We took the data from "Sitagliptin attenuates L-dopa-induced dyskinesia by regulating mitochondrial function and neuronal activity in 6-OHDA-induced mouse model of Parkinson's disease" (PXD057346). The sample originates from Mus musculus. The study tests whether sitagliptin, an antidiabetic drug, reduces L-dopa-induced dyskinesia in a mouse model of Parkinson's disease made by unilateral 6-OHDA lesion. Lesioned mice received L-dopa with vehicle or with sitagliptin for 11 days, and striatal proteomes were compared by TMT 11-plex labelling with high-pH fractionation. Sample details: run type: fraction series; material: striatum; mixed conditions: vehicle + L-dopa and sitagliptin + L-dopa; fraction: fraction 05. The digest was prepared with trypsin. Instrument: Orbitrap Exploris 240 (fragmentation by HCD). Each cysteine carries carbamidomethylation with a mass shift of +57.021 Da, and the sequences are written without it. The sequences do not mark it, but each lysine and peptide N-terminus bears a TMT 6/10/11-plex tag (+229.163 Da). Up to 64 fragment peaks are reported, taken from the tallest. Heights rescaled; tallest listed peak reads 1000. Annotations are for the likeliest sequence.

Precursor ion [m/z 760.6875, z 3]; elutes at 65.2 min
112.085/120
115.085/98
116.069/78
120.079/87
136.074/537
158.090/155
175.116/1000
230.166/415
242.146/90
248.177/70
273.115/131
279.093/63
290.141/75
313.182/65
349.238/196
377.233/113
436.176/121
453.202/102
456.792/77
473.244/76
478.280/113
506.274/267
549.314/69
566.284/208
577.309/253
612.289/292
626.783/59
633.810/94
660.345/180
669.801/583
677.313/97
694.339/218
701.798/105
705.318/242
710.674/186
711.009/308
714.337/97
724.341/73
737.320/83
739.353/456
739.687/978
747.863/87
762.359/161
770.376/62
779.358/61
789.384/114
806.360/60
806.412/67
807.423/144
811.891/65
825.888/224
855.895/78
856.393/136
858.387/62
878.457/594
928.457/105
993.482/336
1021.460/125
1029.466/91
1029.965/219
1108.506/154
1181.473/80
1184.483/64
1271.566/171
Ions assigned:
175.116 → y1
739.687 → precursor-64^3+ 13C
878.457 → y7
136.074 → Y immonium
739.353 → precursor-64^3+
230.166 → intact tag
993.482 → y8
506.274 → b2
577.309 → b3
694.339 → y5
566.284 → y4
349.238 → a1
660.345 → b4-64
1271.566 → y10
158.090 → y1-17
1108.506 → y9
807.423 → y6
273.115 → y2-17
436.176 → y3-17
112.085 → R-17 immonium
789.384 → b5-64
377.233 → b1
478.280 → a2
701.798 → b9^2+
453.202 → y3
714.337 → y11^2+
677.313 → y5-17
242.146 → internal IQ
120.079 → F immonium
737.320 → b10^2+
290.141 → y2
724.341 → b4
549.314 → a3
313.182 → internal AIQ
279.093 → internal YD
Leading candidate: FEAM[+15.9949]ERYDDAIQLYDR (99%)
Mods: oxidation on M4 | Chemical formula: C97[13C]4H151N24[15N]O33S | Monoisotopic mass: 2279.0731 Da | Bond coverage: 15 of 15 | From protein: ER membrane protein complex subunit 2 (Emc2, Q9CRD2) | Precursor neutral mass: 2279.041 Da | Order not fixed by the main ion series: none